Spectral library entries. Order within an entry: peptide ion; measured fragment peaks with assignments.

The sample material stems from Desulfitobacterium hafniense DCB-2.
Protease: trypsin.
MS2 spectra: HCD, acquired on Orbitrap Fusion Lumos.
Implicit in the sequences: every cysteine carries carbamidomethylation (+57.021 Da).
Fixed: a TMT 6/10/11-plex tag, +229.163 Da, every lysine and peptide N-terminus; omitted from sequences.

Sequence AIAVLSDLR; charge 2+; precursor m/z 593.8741
1031.623 (I=112)
1029.613 (I=152)
1028.613 (I=137)
1014.597 (I=17)
957.574 (I=48)
899.543 (I=292) b(7)+
886.539 (I=75) y(8)+
881.532 (I=31) b(7)-H2O+
784.517 (I=40) b(6)+
773.454 (I=55) y(7)+
766.508 (I=19) b(6)-H2O+
697.484 (I=122) b(5)+
584.400 (I=283) b(4)+
556.405 (I=22) a(4)+
522.141 (I=20)
490.263 (I=20) y(4)+
485.331 (I=289) b(3)+
457.336 (I=34) a(3)+
414.293 (I=176) b(2)+
403.231 (I=18) y(3)+
386.298 (I=64) a(2)+
316.152 (I=27) int LSD
301.209 (I=217) b(1)+
288.204 (I=999) y(2)+
284.198 (I=18) int IAV
273.214 (I=84) a(1)+
271.178 (I=101) y(2)-NH3+
253.167 (I=17)
230.171 (I=252) cleaved tag
229.156 (I=18)
228.171 (I=17)
201.124 (I=37) int LS
188.160 (I=17)
185.129 (I=25) int IA
178.254 (I=121)
175.120 (I=267) y(1)+
158.093 (I=58) y(1)-NH3+
156.114 (I=45)
116.071 (I=26)
110.072 (I=24)
Match probability: 99%